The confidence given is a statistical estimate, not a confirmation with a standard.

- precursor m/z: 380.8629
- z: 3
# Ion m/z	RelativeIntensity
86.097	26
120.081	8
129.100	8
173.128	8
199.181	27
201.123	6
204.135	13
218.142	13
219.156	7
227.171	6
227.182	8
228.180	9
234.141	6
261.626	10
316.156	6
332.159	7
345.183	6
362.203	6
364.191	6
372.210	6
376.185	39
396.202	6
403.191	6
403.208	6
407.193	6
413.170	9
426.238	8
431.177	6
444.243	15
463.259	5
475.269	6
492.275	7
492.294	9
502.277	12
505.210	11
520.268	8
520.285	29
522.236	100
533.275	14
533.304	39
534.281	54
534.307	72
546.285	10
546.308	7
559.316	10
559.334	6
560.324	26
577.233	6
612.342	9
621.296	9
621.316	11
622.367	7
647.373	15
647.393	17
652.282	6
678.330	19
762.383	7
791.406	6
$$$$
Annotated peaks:
y(2): 234.141
y(3): 362.203
y(4): 522.236
y(4) 2+: 261.626
y(5): 621.296
y(6): 678.330
y(7): 791.406
y(7) 2+: 396.202
b(4): 463.259
b(5): 520.285
y(3)-NH3: 345.183
y(4)-NH3: 505.210
b(3)-H2O: 332.159
immonium L/I: 86.097
Best hit: VSYIGVC[Carbamidomethyl]QSK
Conf.: almost certain, 99%
Other possibilities: none in contention
PTMs: carbamidomethylation on C7
Molecular formula: C49H81N13O16S
Calculated monoisotopic mass: 1139.5645 Da
Explained intensity: 30%
Cleavages seen: 6 of 9
Source protein: OCIA domain-containing protein 2 (OCIAD2, Q56VL3)
Observed mass: 1139.567 Da
Residues whose order the peaks leave open: V1-Y3, S9-K10

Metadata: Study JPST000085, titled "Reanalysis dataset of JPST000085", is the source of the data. The sample derives from Homo sapiens. Sample details: strain: 585A1 induced pluripotent stem cell line; material: cells. The enzyme used for digestion was trypsin. Instrument of acquisition: TripleTOF 5600.